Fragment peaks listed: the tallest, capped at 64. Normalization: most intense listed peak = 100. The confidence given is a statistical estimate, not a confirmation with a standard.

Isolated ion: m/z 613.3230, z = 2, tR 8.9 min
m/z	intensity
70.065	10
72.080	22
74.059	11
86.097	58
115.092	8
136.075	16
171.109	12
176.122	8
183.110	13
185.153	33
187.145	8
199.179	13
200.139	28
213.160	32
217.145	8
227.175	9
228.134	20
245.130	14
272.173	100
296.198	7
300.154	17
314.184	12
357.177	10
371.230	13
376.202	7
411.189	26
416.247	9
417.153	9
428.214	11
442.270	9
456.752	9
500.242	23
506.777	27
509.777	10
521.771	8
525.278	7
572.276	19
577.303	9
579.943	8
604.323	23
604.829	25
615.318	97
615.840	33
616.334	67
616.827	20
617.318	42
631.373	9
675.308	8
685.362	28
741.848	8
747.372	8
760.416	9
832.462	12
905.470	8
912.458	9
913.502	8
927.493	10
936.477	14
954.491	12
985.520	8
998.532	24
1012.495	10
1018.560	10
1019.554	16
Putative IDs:
- QVAELINADPR (very high)
Formula: C52H88N16O18; Monoisotopic mass: 1224.6463 Da; Precursor mass error: -12.1 ppm; Bond coverage: 6 of 10; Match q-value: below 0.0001; Taxon: Pseudomonas putida; Residues whose order the peaks leave open: Q1-V2, N7-D9, P10-R11
Annotation: imm P at 70.065, imm V at 72.080, imm L/I at 86.097, a2 at 200.139, b2 at 228.134, y2 at 272.173, internal-VAE at 300.154, b4-NH3 at 411.189, b4 at 428.214, y5 at 572.276, prec-H2O(2+) at 604.323, prec-NH3(2+) at 604.829, y6 at 685.362, y8 at 927.493, b9-H2O at 936.477, b9 at 954.491, y9 at 998.532

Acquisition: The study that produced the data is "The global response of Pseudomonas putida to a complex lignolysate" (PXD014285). This one is from Pseudomonas putida KT2440. Experimental condition: strain: KT2440; material: cell pellet; time: 10 hours. The sample was digested using trypsin. Acquired on 6550 iFunnel Q-TOF LC/MS.